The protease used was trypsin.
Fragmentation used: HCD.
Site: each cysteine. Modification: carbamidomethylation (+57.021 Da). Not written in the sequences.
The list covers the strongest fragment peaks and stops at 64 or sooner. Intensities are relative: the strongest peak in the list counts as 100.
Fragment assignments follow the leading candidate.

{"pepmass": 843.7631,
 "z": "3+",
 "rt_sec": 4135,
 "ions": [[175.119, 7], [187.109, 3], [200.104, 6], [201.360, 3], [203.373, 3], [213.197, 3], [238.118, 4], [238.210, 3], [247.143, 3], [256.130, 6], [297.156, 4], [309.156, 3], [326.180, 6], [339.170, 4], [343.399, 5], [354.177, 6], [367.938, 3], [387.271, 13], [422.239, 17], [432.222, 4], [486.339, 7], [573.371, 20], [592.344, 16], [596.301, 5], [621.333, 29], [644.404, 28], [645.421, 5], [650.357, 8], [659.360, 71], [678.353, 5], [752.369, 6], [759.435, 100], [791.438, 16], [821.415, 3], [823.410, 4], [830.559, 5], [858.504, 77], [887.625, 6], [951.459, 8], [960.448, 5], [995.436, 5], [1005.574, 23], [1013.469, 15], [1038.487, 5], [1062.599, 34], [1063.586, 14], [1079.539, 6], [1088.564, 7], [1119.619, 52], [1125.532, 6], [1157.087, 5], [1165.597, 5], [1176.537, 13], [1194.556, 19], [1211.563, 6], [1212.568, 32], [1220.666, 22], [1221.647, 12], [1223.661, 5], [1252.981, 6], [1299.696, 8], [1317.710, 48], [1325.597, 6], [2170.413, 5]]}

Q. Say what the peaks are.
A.
- y1, 175.12
- y3, 387.27
- y4, 486.34
- y5, 573.37
- y6, 644.40
- y7, 759.44
- y8, 858.50
- y9, 1005.57
- y10, 1062.60
- y11, 1119.62
- y12, 1220.67
- y13, 1317.71
- y13++, 659.36
- y22++, 1088.56
- y24++, 1165.60
- b3, 200.10
- b4, 297.16
- b5, 354.18
- b8, 621.33
- b9, 678.35
- b10, 791.44
- b11, 951.46
- b12, 1038.49
- b13, 1125.53
- b14, 1212.57
- y13-H2O, 1299.70
- y13-H2O++, 650.36
- y22-H2O++, 1079.54
- y24-NH3++, 1157.09
- b14-H2O, 1194.56
- a5, 326.18
- internal-SV, 187.11
- internal-PTG-H2O, 238.12
- internal-FV, 247.14
- internal-PTG, 256.13
- internal-PGPG, 309.16
- internal-PGPGL, 422.24

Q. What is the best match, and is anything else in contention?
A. AGAPGPGLGLCSSSPTGGFVDASVLVR (99%)

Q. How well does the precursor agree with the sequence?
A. The m/z should be 843.7637 in theory, so the error is -0.7 ppm.

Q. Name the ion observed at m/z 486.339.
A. m/z 486.339, ion y4, the last 4 residues (VLVR), charge 1+.